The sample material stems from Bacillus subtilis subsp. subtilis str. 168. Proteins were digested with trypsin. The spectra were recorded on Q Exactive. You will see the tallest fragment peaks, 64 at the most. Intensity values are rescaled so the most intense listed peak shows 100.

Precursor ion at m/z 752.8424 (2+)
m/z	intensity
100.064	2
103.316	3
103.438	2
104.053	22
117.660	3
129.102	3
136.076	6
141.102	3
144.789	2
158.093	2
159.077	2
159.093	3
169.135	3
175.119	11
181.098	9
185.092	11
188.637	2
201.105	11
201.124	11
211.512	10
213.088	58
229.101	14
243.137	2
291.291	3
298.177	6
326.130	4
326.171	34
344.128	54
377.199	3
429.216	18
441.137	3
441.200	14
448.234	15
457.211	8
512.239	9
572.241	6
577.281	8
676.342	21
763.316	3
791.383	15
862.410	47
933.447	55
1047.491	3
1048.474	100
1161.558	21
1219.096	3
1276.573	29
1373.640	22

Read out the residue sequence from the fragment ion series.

The precursor ion (m/z 752.8424, charge 2+) has a neutral mass of 1503.670 Da.

y series read C-terminus first; origin at water plus a proton (19.018):
y1 175.119: +156.101 = R
y3 377.199: +202.080 = a mass that would fit A + M, or C + V, or T + T
y4 448.234: +71.035 = A
y5 577.281: +129.047 = E
y6 676.342: +99.061 = V
y? 862.410: +186.068 = a mass that would fit W, or A + D, or E + G
y? 933.447: +71.037 = A
y? 1048.474: +115.027 = perhaps D
y? 1161.558: +113.084 = L/I
y? 1373.640: +212.082 = a mass that would fit D + P
Delta (MH+ - last y): 131.04 = M

b ions: N-terminus first, starting mass one proton (1.007):
b2 229.101: +228.094 = a mass that would fit D + L/I, or E + V, or M + P, or N + N
b3 344.128: +115.027 = D
b4 457.211: +113.083 = L/I
b5 572.241: +115.030 = perhaps D

Across the two ladders, b 229.101 to the complement of y 1373.640: 97.06 = P

What the steps support is MPDL<115.030>A<186.068>VEA<202.080>R; they leave the rest open. Each L may be isoleucine.

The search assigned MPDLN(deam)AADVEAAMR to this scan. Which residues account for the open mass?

The gap of 115.030 is N(deam), calculated 115.027.
The gap of 186.068 is AD, calculated 186.064.
The gap of 202.080 is AM, calculated 202.078.
The whole peptide comes to 1503.670 Da, against 1503.670 measured.

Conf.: firm
Fragment annotation: M immonium (104.05), y1-NH3 (158.09), y1 (175.12), int PD-CO (185.09), a2 (201.11), int PD (213.09), b2 (229.10), int PDL (326.17), b3 (344.13), y3 (377.20), a4 (429.22), int PDLN(deam) (441.20), y4 (448.23), b4 (457.21), int PDLN(deam)A (512.24), b5 (572.24), y5 (577.28), y6 (676.34), y8 (862.41), y9 (933.45), y10 (1048.47), y11 (1161.56), y13 (1373.64)